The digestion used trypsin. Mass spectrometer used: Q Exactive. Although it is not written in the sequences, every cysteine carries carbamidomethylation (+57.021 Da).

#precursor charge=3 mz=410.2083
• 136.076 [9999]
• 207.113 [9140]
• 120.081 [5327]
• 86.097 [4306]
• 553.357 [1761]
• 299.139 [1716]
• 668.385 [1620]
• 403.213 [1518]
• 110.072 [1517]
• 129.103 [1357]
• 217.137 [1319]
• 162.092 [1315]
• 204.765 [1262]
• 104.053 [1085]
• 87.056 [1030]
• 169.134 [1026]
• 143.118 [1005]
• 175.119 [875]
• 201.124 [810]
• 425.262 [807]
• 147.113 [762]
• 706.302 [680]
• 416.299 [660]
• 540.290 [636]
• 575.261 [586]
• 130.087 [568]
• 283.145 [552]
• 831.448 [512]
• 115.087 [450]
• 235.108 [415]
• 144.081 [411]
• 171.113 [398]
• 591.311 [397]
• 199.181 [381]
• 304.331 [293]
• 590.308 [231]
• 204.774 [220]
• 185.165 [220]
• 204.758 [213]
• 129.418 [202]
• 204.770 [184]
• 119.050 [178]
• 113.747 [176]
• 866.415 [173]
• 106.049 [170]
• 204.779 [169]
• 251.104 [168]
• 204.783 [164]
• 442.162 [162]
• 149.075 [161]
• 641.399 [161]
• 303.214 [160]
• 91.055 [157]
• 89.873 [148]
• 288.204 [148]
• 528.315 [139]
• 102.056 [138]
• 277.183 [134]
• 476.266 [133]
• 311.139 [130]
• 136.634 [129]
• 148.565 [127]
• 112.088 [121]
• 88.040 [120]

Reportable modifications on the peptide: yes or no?
None to report.

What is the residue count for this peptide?
Residue count: 9.

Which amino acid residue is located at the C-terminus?
Lysine (K)

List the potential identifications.
SFYYDHLRK, very high, 99%

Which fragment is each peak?
L/I immonium 86.10; D immonium 88.04; H immonium 110.07; R-NH3 immonium 112.09; F immonium 120.08; y1-H2O 129.10; y1-NH3 130.09; Y immonium 136.08; y1 147.11; a2 207.11; b2 235.11; y4^2+ 277.18; int FY-CO 283.15; y2 303.21; int FY 311.14; y3 416.30; int YYD 442.16; y4 553.36; y5 668.39; y6 831.45

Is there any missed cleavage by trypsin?
1 skipped, after R8.